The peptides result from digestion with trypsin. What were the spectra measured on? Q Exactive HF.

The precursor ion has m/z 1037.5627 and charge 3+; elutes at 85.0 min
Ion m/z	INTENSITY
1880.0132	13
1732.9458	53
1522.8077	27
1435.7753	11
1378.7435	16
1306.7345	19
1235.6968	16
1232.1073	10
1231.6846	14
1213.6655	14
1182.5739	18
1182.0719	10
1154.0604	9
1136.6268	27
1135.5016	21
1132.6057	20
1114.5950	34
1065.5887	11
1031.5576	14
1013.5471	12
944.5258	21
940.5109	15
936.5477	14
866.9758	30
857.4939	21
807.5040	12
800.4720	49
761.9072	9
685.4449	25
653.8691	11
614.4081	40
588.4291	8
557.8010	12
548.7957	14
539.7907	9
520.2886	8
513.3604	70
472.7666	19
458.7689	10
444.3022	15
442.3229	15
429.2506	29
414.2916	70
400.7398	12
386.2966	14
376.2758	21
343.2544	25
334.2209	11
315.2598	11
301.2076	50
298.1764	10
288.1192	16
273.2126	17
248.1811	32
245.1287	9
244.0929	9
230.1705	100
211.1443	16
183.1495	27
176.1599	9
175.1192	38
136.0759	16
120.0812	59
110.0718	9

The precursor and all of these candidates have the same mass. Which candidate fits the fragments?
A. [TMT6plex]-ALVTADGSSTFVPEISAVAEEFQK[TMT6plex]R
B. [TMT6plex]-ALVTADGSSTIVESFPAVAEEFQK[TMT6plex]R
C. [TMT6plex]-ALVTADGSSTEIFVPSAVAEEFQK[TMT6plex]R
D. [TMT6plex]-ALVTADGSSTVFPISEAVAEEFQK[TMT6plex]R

Choice D, [TMT6plex]-ALVTADGSSTVFPISEAVAEEFQK[TMT6plex]R. The matched b and y ions number 21 for A, 18 for B, 18 for C and 27 for D.

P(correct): 99%
Matched peaks: {"230.1705": "intact tag", "414.2916": "b2", "513.3604": "b3", "120.0812": "immonium F", "1732.9458": "y13", "301.2076": "b1", "800.4720": "b6", "614.4081": "b4", "175.1192": "y1", "1114.5950": "b10-H2O", "866.9758": "y13²⁺", "1522.8077": "y11", "183.1495": "internal PI-CO", "1136.6268": "y7", "685.4449": "b5", "857.4939": "b7", "944.5258": "b8", "1132.6057": "b10", "1306.7345": "y9", "273.2126": "a1", "1235.6968": "y8", "288.1192": "internal TAD", "1378.7435": "b12", "211.1443": "internal PI", "940.5109": "y14²⁺", "936.5477": "y5", "1231.6846": "b11", "386.2966": "a2", "1031.5576": "b9", "1213.6655": "b11-H2O", "1880.0132": "y14", "807.5040": "y4", "1013.5471": "b9-H2O", "1435.7753": "y10", "1065.5887": "y6", "653.8691": "y9²⁺", "298.1764": "internal PIS", "761.9072": "y11²⁺", "244.0929": "internal ADG", "245.1287": "internal FP"}